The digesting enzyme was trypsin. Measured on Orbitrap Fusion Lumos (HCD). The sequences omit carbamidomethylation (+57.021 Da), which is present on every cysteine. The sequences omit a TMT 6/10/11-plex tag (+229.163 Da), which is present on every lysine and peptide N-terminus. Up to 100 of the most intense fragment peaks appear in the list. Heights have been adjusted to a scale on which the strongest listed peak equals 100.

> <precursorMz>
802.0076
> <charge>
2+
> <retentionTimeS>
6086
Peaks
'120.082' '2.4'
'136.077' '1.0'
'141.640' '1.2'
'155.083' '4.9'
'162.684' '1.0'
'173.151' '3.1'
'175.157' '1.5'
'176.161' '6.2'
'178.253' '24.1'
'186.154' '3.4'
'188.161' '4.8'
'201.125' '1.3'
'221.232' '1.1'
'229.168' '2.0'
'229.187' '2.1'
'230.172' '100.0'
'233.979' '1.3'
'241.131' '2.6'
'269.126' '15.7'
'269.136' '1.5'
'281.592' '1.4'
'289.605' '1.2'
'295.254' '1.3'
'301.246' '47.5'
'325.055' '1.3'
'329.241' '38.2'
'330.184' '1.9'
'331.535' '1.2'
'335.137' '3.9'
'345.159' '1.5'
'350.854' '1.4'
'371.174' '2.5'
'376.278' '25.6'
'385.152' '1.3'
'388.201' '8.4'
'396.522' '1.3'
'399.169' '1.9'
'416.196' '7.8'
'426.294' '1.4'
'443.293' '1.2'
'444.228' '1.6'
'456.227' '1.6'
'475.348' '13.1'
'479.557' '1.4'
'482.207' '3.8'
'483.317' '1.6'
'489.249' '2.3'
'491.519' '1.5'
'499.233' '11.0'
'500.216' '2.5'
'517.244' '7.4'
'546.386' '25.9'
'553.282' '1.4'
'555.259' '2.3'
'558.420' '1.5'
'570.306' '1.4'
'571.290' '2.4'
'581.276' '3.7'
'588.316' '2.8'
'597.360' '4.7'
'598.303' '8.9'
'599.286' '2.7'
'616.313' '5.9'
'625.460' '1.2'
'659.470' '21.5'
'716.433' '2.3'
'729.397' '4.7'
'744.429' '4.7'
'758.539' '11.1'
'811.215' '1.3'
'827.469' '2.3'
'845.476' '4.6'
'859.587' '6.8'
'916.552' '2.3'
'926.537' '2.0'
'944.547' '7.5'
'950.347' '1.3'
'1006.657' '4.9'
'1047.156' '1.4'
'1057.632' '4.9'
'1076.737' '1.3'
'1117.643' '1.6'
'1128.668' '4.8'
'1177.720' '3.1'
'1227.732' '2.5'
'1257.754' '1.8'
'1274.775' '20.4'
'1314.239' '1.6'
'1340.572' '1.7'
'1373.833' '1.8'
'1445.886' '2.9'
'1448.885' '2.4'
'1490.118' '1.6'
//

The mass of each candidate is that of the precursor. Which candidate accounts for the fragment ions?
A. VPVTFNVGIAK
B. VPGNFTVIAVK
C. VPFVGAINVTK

Answer: B
Per candidate, the matched b and y ions number 6 for A, 19 for B and 6 for C.

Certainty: 99%
Ions assigned: [(120.08, "imm. F"), (155.08, "int(PG)"), (201.13, "int(TV)"), (230.17, "whole tag"), (269.13, "int(PGN)"), (301.25, "a1"), (329.24, "b1"), (376.28, "y1"), (416.20, "int(PGNF)"), (426.29, "b2"), (475.35, "y2"), (483.32, "b3"), (517.24, "int(PGNFT)"), (546.39, "y3"), (597.36, "b4"), (616.31, "int(PGNFTV)"), (659.47, "y4"), (716.43, "a5"), (744.43, "b5"), (758.54, "y5"), (827.47, "b6-H2O"), (845.48, "b6"), (859.59, "y6"), (916.55, "a7"), (926.54, "b7-H2O"), (944.55, "b7"), (1006.66, "y7"), (1057.63, "b8"), (1128.67, "b9"), (1177.72, "y9"), (1227.73, "b10"), (1257.75, "y10-NH3"), (1274.78, "y10")]